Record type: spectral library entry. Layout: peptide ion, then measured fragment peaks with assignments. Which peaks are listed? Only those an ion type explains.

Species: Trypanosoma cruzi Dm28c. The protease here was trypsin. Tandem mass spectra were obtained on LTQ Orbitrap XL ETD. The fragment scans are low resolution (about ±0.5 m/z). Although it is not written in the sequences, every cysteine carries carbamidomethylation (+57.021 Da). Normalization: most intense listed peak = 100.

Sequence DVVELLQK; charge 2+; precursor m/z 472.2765
187.1[33%] = a2;
215.0[29%] = b2;
275.2[3%] = y2;
314.2[11%] = b3;
365.4[15%] = y6^2+;
388.2[6%] = y3;
389.3[1%] = y3 isotope;
443.3[6%] = b4;
444.2[2%] = b4 isotope;
501.5[10%] = y4;
502.4[2%] = y4 isotope;
556.3[6%] = b5;
557.4[2%] = b5 isotope;
630.4[42%] = y5;
631.4[11%] = y5 isotope;
669.4[8%] = b6;
670.4[2%] = b6 isotope;
712.5[3%] = y6-NH3;
713.6[1%] = y6-NH3 isotope;
729.5[100%] = y6;
730.4[27%] = y6 isotope;
797.4[7%] = b7;
798.5[2%] = b7 isotope
Confidence: 99%